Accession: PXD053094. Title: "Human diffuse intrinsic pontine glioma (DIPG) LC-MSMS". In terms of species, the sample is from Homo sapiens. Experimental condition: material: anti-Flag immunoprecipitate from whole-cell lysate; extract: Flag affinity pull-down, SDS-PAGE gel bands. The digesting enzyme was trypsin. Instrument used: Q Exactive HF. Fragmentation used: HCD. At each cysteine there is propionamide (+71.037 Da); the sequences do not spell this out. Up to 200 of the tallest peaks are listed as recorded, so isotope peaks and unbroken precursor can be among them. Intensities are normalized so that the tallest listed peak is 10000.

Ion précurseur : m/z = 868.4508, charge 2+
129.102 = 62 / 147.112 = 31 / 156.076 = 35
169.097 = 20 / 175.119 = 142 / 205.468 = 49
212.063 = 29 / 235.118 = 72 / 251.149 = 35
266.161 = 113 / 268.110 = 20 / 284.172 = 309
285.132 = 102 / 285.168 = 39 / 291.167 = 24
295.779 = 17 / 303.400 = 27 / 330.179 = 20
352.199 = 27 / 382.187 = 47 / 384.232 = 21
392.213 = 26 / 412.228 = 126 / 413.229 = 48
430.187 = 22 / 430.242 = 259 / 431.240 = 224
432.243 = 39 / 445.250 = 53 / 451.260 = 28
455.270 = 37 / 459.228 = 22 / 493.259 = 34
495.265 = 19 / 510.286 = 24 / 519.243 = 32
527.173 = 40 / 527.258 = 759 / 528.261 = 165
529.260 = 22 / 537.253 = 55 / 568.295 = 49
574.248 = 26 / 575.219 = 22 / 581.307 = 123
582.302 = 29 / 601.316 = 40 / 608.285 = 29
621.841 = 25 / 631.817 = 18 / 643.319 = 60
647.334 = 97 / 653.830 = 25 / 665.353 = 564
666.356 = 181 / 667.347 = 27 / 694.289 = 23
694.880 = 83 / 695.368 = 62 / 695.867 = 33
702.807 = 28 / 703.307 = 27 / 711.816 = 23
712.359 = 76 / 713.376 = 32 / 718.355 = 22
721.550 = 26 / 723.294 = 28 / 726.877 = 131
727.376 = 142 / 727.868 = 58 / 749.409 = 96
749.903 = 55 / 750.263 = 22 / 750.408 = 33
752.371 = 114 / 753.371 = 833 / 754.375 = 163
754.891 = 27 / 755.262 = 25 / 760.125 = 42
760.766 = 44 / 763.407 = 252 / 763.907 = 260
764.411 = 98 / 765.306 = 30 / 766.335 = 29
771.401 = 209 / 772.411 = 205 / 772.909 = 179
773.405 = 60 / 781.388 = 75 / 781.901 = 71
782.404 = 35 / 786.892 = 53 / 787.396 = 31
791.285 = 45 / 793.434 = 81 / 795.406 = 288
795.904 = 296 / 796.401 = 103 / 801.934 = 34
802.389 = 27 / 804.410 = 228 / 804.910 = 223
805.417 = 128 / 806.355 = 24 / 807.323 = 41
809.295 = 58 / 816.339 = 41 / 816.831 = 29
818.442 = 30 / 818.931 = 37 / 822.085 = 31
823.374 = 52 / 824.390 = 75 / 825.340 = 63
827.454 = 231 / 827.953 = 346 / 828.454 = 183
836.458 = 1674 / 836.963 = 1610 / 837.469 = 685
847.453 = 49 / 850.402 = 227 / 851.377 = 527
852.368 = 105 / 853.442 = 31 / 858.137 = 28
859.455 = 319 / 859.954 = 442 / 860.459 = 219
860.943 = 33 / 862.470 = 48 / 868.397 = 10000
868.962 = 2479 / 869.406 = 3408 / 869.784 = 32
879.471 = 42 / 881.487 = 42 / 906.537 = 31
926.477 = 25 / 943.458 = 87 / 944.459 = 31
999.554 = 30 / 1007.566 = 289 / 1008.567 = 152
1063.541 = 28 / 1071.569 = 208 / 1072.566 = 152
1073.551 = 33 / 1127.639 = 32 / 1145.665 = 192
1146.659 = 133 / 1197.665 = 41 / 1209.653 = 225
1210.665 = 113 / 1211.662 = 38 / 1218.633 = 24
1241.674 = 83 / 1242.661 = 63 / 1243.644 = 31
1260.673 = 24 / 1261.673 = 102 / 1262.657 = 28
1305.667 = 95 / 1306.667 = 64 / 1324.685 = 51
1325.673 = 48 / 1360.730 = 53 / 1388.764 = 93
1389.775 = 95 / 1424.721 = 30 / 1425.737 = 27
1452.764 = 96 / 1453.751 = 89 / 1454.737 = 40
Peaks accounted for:
| m/z | ion |
|---|---|
| 147.11 | y1 |
| 284.17 | y2 |
| 568.30 | y4 |
| 665.35 | y5 |
| 793.43 | y6 |
| 906.54 | y7 |
| 1209.65 | y10 |
| 1324.69 | y11 |
| 169.10 | b2 |
| 412.23 | b4 |
| 527.26 | b5 |
| 943.46 | b9 |
| 1071.57 | b10 |
| 1305.67 | b12 |
| 1452.76 | b13 |
| 726.88 | b13(2+) |
| 795.41 | b14(2+) |
| 129.10 | y1-H2O |
| 266.16 | y2-H2O |
| 413.23 | y3-H2O |
| 445.25 | y7-NH3(2+) |
| 1145.67 | y10-CH4SO |
| 879.47 | b9-CH4SO |
| 1007.57 | b10-CH4SO |
| 1241.67 | b12-CH4SO |
| 718.36 | b13-NH3(2+) |
| 786.89 | b14-NH3(2+) |
| 836.46 | precursor-CH4SO(2+) |
| 859.46 | precursor-H2O(2+) |
| 859.95 | precursor-NH3(2+) |
| 382.19 | internal PHF |
| 510.29 | internal KPHF |
| 519.24 | internal PHFH |
| 528.26 | b5 iso1 |
| 529.26 | b5 iso2 |
| 666.36 | y5 iso1 |
| 727.38 | b13(2+) iso1 |
| 787.40 | b14-NH3(2+) iso1 |
| 795.90 | b14(2+) iso1 |
| 796.40 | b14(2+) iso2 |
| 836.96 | precursor-CH4SO(2+) iso1 |
| 837.47 | precursor-CH4SO(2+) iso2 |
| 860.46 | precursor-NH3(2+) iso1 |
| 944.46 | b9 iso1 |
| 1008.57 | b10-CH4SO iso1 |
| 1072.57 | b10 iso1 |
| 1146.66 | y10-CH4SO iso1 |
| 1210.67 | y10 iso1 |
| 1211.66 | y10 iso2 |
| 1306.67 | b12 iso1 |
Match: APSRN[Deamidated]GM[Oxidation]VLKPHFHK - probable, 90%
Mods: deamidation on N5 and oxidation on M7 | Formula: C77H122N24O20S | Monoisotopic mass: 1734.8988 Da | Precursor mass error: -6.8 ppm | Matched intensity: 30% | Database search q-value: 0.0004 | Taxon: Homo sapiens | Neutral mass: 1734.887 Da | Residues the ladder does not order: A1-P2, S3-R4, G6-V8